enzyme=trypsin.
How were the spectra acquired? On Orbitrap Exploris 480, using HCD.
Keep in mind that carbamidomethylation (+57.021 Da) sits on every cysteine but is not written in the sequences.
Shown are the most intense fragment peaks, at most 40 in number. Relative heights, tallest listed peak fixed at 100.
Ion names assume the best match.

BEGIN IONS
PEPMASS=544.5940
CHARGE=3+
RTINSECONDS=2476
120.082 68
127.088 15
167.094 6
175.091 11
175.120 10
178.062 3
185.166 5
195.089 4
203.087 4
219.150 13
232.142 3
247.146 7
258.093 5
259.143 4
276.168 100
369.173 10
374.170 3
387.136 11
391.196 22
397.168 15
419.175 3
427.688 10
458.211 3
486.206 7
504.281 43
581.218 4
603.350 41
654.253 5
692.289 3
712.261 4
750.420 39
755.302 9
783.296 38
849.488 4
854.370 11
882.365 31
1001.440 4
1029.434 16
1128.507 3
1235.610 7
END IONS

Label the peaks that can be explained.
120.082 immonium F | 167.094 internal GH-CO | 175.091 a2 | 175.120 y1 | 195.089 internal GH | 203.087 b2 | 219.150 internal VF-CO | 247.146 internal VF | 258.093 internal PC | 259.143 y2-NH3 | 276.168 y2 | 369.173 a4 | 374.170 y3-NH3 | 387.136 internal PCE | 391.196 y3 | 397.168 b4 | 486.206 internal PCEV | 504.281 y4 | 603.350 y5 | 654.253 b6 | 750.420 y6 | 755.302 a7 | 783.296 b7 | 849.488 y7 | 854.370 a8 | 882.365 b8 | 1001.440 a9 | 1029.434 b9 | 1128.507 b10 | 1235.610 y10

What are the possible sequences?
* AMGHPCEVFVIDTR (0.99)

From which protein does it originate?
Eukaryotic translation initiation factor 3 subunit I (LOC113494477, A0A7E5VK21), residues 115 to 128.

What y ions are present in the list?
y1, y2, y3, y4, y5, y6, y7 and y10.